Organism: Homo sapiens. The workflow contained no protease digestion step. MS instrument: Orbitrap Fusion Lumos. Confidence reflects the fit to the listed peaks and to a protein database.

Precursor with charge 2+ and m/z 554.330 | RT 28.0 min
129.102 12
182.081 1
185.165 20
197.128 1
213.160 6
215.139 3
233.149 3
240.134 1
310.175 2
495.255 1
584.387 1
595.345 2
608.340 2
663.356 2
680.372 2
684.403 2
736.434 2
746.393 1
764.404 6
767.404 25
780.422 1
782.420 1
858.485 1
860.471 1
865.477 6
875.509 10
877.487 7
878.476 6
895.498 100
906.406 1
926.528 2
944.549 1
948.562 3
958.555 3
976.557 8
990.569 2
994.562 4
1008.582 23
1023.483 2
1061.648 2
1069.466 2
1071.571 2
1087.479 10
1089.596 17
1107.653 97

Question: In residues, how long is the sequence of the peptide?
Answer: 9 residues in total.

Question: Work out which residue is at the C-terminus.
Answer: Leucine or isoleucine, written L/I.

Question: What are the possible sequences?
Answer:
* VIKSRYQTL	0.99

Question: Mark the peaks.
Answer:
m/z 895.498: y7
m/z 1107.653: p
m/z 767.404: y6
m/z 1008.582: y8
m/z 185.165: a2
m/z 875.509: b7
m/z 976.557: b8
m/z 877.487: y7-H2O
m/z 878.476: y7-NH3
m/z 213.160: b2
m/z 215.139: y2-H2O
m/z 233.149: y2
m/z 948.562: a8
m/z 680.372: y5
m/z 990.569: y8-H2O
m/z 858.485: b7-NH3
m/z 584.387: b5

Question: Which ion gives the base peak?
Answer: The annotation at m/z 895.498 is y7, which stands for the last 7 residues (KSRYQTL), charge 1+.

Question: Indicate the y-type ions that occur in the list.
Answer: y2, y5, y6, y7 and y8.